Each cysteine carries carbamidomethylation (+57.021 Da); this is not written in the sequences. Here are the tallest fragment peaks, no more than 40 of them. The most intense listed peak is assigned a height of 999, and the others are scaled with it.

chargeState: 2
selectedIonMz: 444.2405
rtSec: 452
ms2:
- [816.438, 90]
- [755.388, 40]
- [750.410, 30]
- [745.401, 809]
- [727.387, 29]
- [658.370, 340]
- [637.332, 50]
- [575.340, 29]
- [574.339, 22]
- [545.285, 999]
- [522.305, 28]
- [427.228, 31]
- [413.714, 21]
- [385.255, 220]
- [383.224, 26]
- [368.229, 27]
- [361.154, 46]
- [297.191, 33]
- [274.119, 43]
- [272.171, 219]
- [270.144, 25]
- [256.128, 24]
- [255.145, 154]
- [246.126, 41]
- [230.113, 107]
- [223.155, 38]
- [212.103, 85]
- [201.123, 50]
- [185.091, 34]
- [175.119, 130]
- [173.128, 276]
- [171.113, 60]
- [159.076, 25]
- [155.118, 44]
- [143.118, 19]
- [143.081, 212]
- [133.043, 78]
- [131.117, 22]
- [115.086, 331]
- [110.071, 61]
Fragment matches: 175.119 y1+ +R | 272.171 y2+ +P | 385.255 y3+ +L | 545.285 y4+ +C | 658.370 y5+ +L | 745.401 y6+ +S | 816.438 y7+ +A | 143.081 b2+ +AA | 230.113 b3+ +S | 255.145 y2-NH3+ | 368.229 y3-NH3+ | 727.387 y6-H2O+ | 212.103 b3-H2O+ | 115.086 a2+ | 159.076 int AS | 173.128 int SL-CO | 201.123 int SL | 246.126 int LC-CO | 274.119 int LC | 361.154 int SLC | 133.043 C(cam) immonium
Top hit: AASLCLPR (confident, 99%)
Modified residues: only the fixed ones
Elemental formula: C37H66N12O11S
Precursor error: -3.4 ppm
Matched intensity: 87%
Backbone bonds with an ion: 7 of 7

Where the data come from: Cleaved with trypsin. What were the spectra measured on? Orbitrap Fusion Lumos.